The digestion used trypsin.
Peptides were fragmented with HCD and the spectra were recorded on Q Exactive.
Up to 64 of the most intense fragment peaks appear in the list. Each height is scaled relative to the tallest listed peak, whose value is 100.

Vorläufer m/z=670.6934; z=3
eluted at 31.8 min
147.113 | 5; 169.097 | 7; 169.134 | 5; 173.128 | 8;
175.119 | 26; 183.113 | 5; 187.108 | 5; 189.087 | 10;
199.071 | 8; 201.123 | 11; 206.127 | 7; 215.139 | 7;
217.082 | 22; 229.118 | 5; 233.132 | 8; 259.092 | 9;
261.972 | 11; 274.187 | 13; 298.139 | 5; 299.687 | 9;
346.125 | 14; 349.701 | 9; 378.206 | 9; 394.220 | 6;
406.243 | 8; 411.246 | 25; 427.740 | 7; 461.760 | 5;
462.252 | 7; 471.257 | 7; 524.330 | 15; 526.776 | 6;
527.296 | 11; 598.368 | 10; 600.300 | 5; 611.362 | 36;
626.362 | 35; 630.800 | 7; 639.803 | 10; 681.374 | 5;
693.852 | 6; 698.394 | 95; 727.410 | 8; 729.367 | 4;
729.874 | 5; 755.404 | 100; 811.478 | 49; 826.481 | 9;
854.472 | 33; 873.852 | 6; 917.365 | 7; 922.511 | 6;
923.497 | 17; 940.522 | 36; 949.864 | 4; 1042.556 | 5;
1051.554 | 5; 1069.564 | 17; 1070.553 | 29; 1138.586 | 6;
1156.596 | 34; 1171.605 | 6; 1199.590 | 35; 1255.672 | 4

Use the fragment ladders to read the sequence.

The precursor ion (m/z 670.6934, charge 3+) has a neutral mass of 2009.058 Da.

y ladder (C-terminus first), start = water + proton (19.018):
y1 175.119: +156.101 = R
y2 274.187: +99.068 = V
y3 411.246: +137.059 = H
y4 524.330: +113.084 = L/I
y5 611.362: +87.032 = S
y6 698.394: +87.032 = S
y7 811.478: +113.084 = L/I
y8 940.522: +129.044 = E
y9 1069.564: +129.042 = E
y10 1156.596: +87.032 = S
y11 1255.672: +99.076 = V
From: last y ion; to: whole peptide (MH+); difference: 754.39 = an open gap

b series from the N-terminal end, starting value H+ (1.007):
b ion 527.296: +526.289 = an open gap
b ion 626.362: +99.066 = V
b ion 755.404: +129.042 = E
b ion 854.472: +99.068 = V
b ion 1070.553: +216.081 = a gap consistent with D + T, or E + S
b ion 1199.590: +129.037 = E

Together the steps give {526.289}VEVSEELSSLHVR, with each open stretch written as its mass. L = Leu or Ile.

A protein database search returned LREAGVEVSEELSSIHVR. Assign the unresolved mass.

LREAG accounts for the 526.289 gap (calc. 526.286).
Peptide mass: 2009.054 Da (calculated).

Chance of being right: 99%
Fragment assignments: b7 at 755.404, y6 at 698.394, y7 at 811.478, y8 at 940.522, y5 at 611.362, b6 at 626.362, b11 at 1199.590, y10 at 1156.596, b8 at 854.472, b10 at 1070.553, y1 at 175.119, y3 at 411.246, internal-SE at 217.082, y9 at 1069.564, b9-H2O at 923.497, y4 at 524.330, internal-SEE at 346.125, y2 at 274.187, b5 at 527.296, internal-LS at 201.123, internal-SE-CO at 189.087, a6 at 598.368, a8 at 826.481, y6 2+ at 349.701, b7 2+ at 378.206, internal-EE at 259.092, internal-LS-CO at 173.128, internal-SE-H2O at 199.071, y7 2+ at 406.243, a7 at 727.410, y3 2+ at 206.127, internal-VS-H2O at 169.097, b9 2+ at 471.257, b9-H2O 2+ at 462.252, b8 2+ at 427.740, y10-H2O at 1138.586, y3-NH3 at 394.220, y8-H2O at 922.511, b10-H2O 2+ at 526.776, internal-LS-H2O at 183.113, y6-NH3 at 681.374, a10 at 1042.556, internal-VS at 187.108, internal-VE at 229.118, y8-H2O 2+ at 461.760, y9-H2O at 1051.554, b11 2+ at 600.300, y11 at 1255.672